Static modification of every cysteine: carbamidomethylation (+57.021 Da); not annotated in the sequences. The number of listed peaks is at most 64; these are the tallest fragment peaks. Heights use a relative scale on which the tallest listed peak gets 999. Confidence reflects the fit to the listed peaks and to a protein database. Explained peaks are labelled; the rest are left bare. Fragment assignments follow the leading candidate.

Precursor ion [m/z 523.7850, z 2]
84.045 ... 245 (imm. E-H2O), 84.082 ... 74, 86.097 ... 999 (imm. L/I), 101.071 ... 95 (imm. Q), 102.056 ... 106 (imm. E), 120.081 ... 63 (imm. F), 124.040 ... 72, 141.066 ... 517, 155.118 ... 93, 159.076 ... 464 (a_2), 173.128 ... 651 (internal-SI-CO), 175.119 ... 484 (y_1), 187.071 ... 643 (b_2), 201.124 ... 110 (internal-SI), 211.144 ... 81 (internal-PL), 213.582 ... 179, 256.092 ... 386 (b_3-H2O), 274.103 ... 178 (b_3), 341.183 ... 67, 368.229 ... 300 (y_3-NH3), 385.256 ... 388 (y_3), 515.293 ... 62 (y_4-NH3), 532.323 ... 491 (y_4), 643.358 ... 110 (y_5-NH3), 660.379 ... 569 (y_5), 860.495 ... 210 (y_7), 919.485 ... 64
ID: GESIQFPLR
Certainty: almost certain
Modified residues: none | Calculated monoisotopic mass: 1045.5556 Da | Mass error: -0.2 ppm | Cleavages seen: 6 of 8 | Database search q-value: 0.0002 | From protein: Peptidyl-prolyl cis-trans isomerase (DC432_01980, A0A147F800) | Position in protein: 61-69 | Precursor neutral mass: 1045.555 Da

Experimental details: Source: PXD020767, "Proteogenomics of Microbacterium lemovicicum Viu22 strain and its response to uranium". The specimen is from Microbacterium sp. LEw-1055. The sample: strain: Viu22. The digest was prepared with trypsin. Instrument | Q Exactive HF.